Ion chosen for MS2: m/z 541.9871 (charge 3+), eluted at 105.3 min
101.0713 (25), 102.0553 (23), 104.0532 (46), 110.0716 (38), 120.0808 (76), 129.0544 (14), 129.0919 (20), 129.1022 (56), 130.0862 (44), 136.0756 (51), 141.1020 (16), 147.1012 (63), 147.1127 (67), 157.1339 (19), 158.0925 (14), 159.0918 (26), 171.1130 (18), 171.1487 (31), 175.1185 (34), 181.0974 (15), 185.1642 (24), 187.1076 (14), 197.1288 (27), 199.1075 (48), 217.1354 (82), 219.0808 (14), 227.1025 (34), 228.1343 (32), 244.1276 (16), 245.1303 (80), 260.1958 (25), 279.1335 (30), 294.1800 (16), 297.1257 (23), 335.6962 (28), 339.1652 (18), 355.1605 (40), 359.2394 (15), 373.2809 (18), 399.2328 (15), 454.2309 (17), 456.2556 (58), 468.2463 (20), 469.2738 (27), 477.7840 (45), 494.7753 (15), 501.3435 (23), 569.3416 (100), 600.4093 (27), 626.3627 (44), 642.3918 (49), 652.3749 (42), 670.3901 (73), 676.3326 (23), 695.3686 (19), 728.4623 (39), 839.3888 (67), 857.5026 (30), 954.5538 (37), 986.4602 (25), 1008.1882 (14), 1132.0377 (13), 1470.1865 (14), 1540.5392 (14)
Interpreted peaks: 147.1127 = y1 +K | 260.1958 = y2 +L | 373.2809 = y3 +L | 501.3435 = y4 +Q | 600.4093 = y5 +V | 728.4623 = y6 +Q | 857.5026 = y7 +E | 954.5538 = y8 +P | 477.7840 = y8++ | 399.2328 = b3 +RLE | 456.2556 = b4 +G | 569.3416 = b5 +L | 670.3901 = b6 +T | 335.6962 = b6++ | 129.1022 = y1-H2O | 130.0862 = y1-NH3 | 469.2738 = y8-NH3++ | 652.3749 = b6-H2O | 642.3918 = a6 | 355.1605 = int(PEQ) | 454.2309 = int(PEQV) | 695.3686 = int(PEQVQL) | 101.0713 = immonium Q | 102.0553 = immonium E
Ranking: {"RLEGLTPEQVQLLK": "firm, 99%"}
Formula: C72H126N20O22; Monoisotopic mass: 1622.9356 Da; Precursor error: +2.4 ppm; Bonds covered: 11 of 13; From protein: Uncharacterized protein (CHLRE_03g212305v5, A0A2K3DZW8); Taxon: Chlamydomonas reinhardtii; Neutral mass: 1622.939 Da; Order not shown by the fragments: R1-E3

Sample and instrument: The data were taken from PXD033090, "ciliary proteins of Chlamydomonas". Species sampled: Chlamydomonas reinhardtii. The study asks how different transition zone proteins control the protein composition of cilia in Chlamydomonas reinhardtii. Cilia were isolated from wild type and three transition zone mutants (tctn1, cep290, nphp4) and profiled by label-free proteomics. Cilia isolated by pH shock deciliation and sucrose gradient; RIPA lysis, acetone precipitation, reduction/alkylation, trypsin digestion in SDC; nano-LC C18 (EASY-nLC1200) on Q Exactive HF-X, DDA top 20 HCD; label-free quantification. Experimental condition: strain: 21gr (CC-1690, mt+); genotype: wild type; material: cilia. Digested with trypsin. The experiment used HCD for fragmentation.